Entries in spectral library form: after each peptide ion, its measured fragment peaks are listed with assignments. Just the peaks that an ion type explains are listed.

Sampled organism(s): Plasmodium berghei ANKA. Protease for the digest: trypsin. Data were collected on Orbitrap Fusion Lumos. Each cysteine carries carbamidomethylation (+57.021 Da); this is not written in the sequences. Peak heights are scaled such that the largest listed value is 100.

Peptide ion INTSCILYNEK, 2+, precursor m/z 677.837
129.103 8 <y1-H2O>, 136.077 8 <imm(Y)>, 147.113 13 <y1>, 188.103 7 <int. NT-CO>,
200.140 12 <a2>, 211.108 12 <b2-NH3>, 216.098 17 <int. NT>, 228.135 69 <b2>,
276.156 18 <y2>, 311.172 14 <b3-H2O>, 329.182 16 <b3>, 373.173 14 <y3-NH3>,
390.199 46 <y3>, 553.263 84 <y4>, 612.291 19 <y10-H2O++>, 666.349 75 <y5>,
668.836 11 <precursor-H2O++>, 671.323 10 <b6-H2O>, 779.433 46 <y6>, 939.464 57 <y7>,
1026.495 75 <y8>, 1127.543 100 <y9>, 1241.583 29 <y10>
Certainty: very high, 99%

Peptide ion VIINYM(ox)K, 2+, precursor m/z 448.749
129.102 37 <y1-H2O>, 130.086 25 <y1-NH3>, 136.076 29 <imm(Y)>, 147.113 28 <y1>,
185.165 100 <a2>, 213.160 37 <b2>, 294.149 21 <y2>, 457.213 21 <y3>,
507.258 22 <y4-CH4SO>, 571.259 18 <y4>, 620.343 60 <y5-CH4SO>, 684.341 57 <y5>
Certainty: very high, 99%

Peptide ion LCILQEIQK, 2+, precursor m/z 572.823
227.176 14 <int. IL>, 242.151 19 <int. LQ>, 246.128 34 <a2>, 274.123 100 <b2>,
275.172 20 <y2>, 371.193 27 <int. LQE>, 387.208 19 <b3>, 388.257 17 <y3>,
484.278 21 <int. ILQE>, 517.302 22 <y4>, 645.362 32 <y5>, 758.445 62 <y6>,
871.528 75 <y7>, 1031.551 21 <y8>
Certainty: very high, 99%

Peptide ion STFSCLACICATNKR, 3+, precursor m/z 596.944
161.092 37 <a2>, 175.120 29 <y1>, 189.088 31 <b2>, 248.070 22 <int. SC>,
318.148 25 <b3-H2O>, 547.265 33 <y9++>, 603.811 28 <y10++>, 683.827 25 <y11++>,
684.328 35 <y11++ 13C>, 727.342 100 <y12++>, 749.376 82 <y6>, 800.876 58 <y13++>,
862.455 31 <y7>, 1022.495 62 <y8>, 1093.528 65 <y9>, 1206.608 28 <y10>
Certainty: very high, 99%